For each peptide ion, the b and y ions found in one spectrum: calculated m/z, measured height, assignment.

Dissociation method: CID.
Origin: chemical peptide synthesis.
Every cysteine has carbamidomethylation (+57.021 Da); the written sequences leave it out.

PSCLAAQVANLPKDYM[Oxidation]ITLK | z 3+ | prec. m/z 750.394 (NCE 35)
345.123 16 b3
361.245 3 y3
450.231 2 y7²⁺
458.207 11 b4
474.329 1 y4
514.278 2 y8²⁺
529.244 12 b5
562.805 17 y9²⁺
600.281 8 b6
619.347 7 y10²⁺
621.364 3 y5
676.368 12 y11²⁺
711.887 13 y12²⁺
728.340 9 b7
733.377 11 b14²⁺
761.421 10 y13²⁺
784.427 6 y6
814.909 3 b15²⁺
825.450 33 y14²⁺
827.408 9 b8
860.969 72 y15²⁺
888.426 3 b16²⁺
896.487 100 y16²⁺
898.445 5 b9
899.454 6 y7
944.968 2 b17²⁺
953.029 53 y17²⁺
995.492 5 b18²⁺
1012.488 5 b10
1027.549 2 y8
1033.045 70 y18²⁺
1076.561 37 y19²⁺
1124.602 17 y9
1125.572 16 b11
1237.686 1 y10
1422.766 2 y12

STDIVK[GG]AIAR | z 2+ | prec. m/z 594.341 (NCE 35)
175.119 8 y1
189.087 3 b2
246.156 39 y2
304.114 31 b3
336.711 1 y5²⁺
359.240 28 y3
386.245 14 y6²⁺
417.198 26 b4
430.277 67 y4
442.787 17 y7²⁺
471.766 2 b8²⁺
500.301 54 y8²⁺
516.266 31 b5
550.825 4 y9²⁺
672.415 100 y5
758.404 26 b6
771.484 91 y6
829.441 14 b7
884.568 17 y7
942.525 41 b8
999.595 12 y8
1013.563 25 b9

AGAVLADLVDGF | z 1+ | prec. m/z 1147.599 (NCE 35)
412.255 6 b5
483.293 7 b6
550.287 1 y5
598.320 17 b7
665.314 6 y6
711.404 64 b8
736.351 8 y7
810.472 100 b9
849.435 16 y8
925.499 54 b10
948.504 6 y9
982.520 36 b11
1019.541 2 y10

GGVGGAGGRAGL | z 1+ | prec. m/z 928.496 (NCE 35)
399.199 13 b6
416.262 3 y4
456.220 7 b7
513.242 10 b8
530.305 13 y6
601.342 10 y7
658.363 17 y8
669.343 100 b9
715.385 20 y9
740.380 20 b10
797.401 37 b11
814.453 23 y10
871.474 7 y11

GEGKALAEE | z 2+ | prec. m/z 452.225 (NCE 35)
148.060 14 y1
187.071 16 b2
277.103 8 y2
314.177 2 b7²⁺
330.682 2 y6²⁺
348.140 20 y3
359.193 3 y7²⁺
372.188 10 b4
378.698 10 b8²⁺
423.714 7 y8²⁺
443.225 100 b5
461.224 1 y4
532.261 8 y5
556.309 22 b6
627.346 23 b7
660.356 2 y6
717.378 38 y7
756.389 37 b8

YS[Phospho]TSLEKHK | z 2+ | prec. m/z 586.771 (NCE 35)
284.172 69 y2
331.069 13 b2
412.267 100 y3
421.740 55 y7²⁺
432.117 3 b3
505.239 17 y8²⁺
541.309 23 y4
632.233 3 b5
654.393 4 y5
741.425 14 y6
761.275 17 b6
842.473 25 y7
889.370 21 b7
1009.471 6 y8
1026.429 6 b8

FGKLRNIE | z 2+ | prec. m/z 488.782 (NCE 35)
148.060 2 y1
205.097 3 b2
261.145 3 y2
333.192 4 b3
358.714 9 b6²⁺
375.187 100 y3
386.737 22 y6²⁺
415.256 81 b7²⁺
446.276 7 b4
531.289 14 y4
602.377 4 b5
644.373 26 y5
716.420 5 b6
772.468 3 y6
829.504 9 b7

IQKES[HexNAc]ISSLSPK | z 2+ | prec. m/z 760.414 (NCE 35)
242.150 22 b2
244.166 14 y2
331.198 26 y3
370.245 16 b3
444.282 3 y4
495.261 2 b7²⁺
499.287 32 b4
511.274 1 y8²⁺
531.314 13 y5
538.777 100 b8²⁺
595.319 3 b9²⁺
618.346 35 y6
638.835 2 b10²⁺
639.843 82 y10²⁺
687.362 3 b11²⁺
703.872 9 y11²⁺
731.430 19 y7
789.399 2 b5
902.483 4 b6
1021.541 25 y8
1076.547 54 b8
1150.584 31 y9
1189.631 10 b9
1276.663 8 b10
1278.679 39 y10
1373.716 1 b11